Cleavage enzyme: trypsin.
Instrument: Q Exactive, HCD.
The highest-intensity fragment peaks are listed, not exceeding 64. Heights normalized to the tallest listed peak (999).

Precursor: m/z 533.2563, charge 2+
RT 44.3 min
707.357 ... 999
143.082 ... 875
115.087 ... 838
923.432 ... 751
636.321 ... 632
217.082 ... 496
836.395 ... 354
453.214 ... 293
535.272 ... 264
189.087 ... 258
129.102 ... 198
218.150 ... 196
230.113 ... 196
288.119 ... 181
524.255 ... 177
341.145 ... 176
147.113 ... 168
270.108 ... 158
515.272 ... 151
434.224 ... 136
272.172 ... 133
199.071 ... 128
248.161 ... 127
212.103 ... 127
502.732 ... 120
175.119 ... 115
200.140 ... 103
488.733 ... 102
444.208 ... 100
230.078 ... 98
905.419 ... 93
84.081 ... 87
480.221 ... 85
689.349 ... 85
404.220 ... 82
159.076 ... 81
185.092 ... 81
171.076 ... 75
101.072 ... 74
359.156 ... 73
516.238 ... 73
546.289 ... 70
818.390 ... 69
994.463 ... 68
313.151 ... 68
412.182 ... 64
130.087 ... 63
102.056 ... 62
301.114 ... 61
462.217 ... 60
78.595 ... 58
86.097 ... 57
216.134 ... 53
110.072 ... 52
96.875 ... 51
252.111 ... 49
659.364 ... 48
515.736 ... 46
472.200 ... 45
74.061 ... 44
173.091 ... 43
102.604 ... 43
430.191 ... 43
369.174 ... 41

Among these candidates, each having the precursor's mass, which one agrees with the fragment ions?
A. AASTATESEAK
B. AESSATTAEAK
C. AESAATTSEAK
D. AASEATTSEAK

D, i.e. AASEATTSEAK. b and y ions that find a matching peak: 9 for A, 4 for B, 10 for C and 14 for D.

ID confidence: 99%
Assigned peaks: immonium T 74.061 | immonium K-NH3 84.081 | immonium E 102.056 | a2 115.087 | y1-H2O 129.102 | y1-NH3 130.087 | b2 143.082 | y1 147.113 | internal AS 159.076 | internal TS-H2O 171.076 | internal AT 173.091 | internal TS 189.087 | internal SE-H2O 199.071 | y2-H2O 200.140 | b3-H2O 212.103 | internal SE 217.082 | y2 218.150 | b3 230.113 | internal ASE-H2O 270.108 | internal ASE 288.119 | b4-H2O 341.145 | b4 359.156 | b5-H2O 412.182 | b5 430.191 | y4 434.224 | y9-H2O^2 453.214 | y9^2 462.217 | y10-H2O^2 488.733 | p-H2O^2 524.255 | y5 535.272 | y6 636.321 | y7-H2O 689.349 | y7 707.357 | y8-H2O 818.390 | y8 836.395 | y9-H2O 905.419 | y9 923.432 | y10 994.463